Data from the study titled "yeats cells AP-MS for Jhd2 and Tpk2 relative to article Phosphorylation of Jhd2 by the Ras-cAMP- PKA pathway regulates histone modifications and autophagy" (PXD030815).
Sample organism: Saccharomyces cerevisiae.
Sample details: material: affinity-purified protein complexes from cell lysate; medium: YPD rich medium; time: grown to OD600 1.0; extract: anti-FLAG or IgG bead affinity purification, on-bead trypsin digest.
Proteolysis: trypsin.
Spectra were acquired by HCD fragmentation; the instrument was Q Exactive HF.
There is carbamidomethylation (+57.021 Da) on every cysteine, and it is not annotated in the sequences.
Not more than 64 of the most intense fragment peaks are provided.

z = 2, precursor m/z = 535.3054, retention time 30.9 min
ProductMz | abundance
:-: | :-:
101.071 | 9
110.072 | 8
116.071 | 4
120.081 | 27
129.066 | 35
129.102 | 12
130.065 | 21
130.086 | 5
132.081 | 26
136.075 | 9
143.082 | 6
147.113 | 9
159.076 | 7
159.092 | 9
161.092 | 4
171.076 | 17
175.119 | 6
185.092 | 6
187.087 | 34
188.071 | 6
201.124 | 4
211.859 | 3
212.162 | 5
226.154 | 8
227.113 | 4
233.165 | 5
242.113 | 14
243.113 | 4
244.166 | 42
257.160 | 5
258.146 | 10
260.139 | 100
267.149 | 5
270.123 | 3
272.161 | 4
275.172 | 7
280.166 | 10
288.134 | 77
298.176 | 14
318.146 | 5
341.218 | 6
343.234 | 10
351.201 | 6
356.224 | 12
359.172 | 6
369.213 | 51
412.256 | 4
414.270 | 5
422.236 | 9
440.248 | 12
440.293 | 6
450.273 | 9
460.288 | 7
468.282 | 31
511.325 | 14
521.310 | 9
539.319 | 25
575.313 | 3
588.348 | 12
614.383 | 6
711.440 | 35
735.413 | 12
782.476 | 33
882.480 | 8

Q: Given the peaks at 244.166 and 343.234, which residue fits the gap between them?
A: Gap of 99.068 observed, consistent with residue mass 99.068 for valine (V).

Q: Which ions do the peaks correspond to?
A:
y1-18: 129.102
y1-17: 130.086
y1: 147.113
imm W: 159.092
y2-18: 226.154
y2: 244.166
a2: 260.139
b2-18: 270.123
internal SLA: 272.161
internal PSL-18: 280.166
b2: 288.134
internal PSL: 298.176
y3: 343.234
y7^2: 356.224
b3: 359.172
internal APSL: 369.213
y4: 414.270
internal PSLAV: 468.282
y6: 614.383
y7: 711.440
y8: 782.476

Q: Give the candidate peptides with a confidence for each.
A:
- TWAPSLAVPK	very high, 99%

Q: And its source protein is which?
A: Acetyl-CoA acetyltransferase (ERG10, P41338), residues 294 to 303.